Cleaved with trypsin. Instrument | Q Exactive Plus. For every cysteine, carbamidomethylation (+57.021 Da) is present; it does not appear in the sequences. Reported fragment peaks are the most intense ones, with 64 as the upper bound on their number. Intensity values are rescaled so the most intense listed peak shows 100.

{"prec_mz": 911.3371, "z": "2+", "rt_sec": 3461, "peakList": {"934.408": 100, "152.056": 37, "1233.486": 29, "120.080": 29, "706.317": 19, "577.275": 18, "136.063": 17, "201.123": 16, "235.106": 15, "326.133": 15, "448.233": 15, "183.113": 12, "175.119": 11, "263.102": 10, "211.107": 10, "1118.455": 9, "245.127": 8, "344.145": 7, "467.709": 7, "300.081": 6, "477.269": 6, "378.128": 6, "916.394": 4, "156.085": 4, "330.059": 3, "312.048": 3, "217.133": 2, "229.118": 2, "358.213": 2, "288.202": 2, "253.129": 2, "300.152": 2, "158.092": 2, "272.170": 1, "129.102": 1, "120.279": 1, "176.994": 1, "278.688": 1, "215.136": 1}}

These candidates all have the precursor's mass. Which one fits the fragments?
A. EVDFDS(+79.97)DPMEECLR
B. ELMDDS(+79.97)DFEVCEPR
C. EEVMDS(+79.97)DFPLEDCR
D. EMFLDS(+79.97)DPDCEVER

Option A, EVDFDS(+79.97)DPMEECLR. For the b and y ions, the match counts are 9 for A, 2 for B, 1 for C and 1 for D.

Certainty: 0.99
Peak identities: 175.119 y1; 288.202 y2; 448.233 y3; 577.275 y4; 706.317 y5; 934.408 y7; 467.709 y7²⁺; 229.118 b2; 344.145 b3; 158.092 y1-NH3; 916.394 y7-H2O; 1118.455 y9-H3PO4; 1233.486 y10-H3PO4; 211.107 b2-H2O; 326.133 b3-H2O; 201.123 a2; 235.106 int(DF-CO); 263.102 int(DF); 378.128 int(DFD); 120.080 F immonium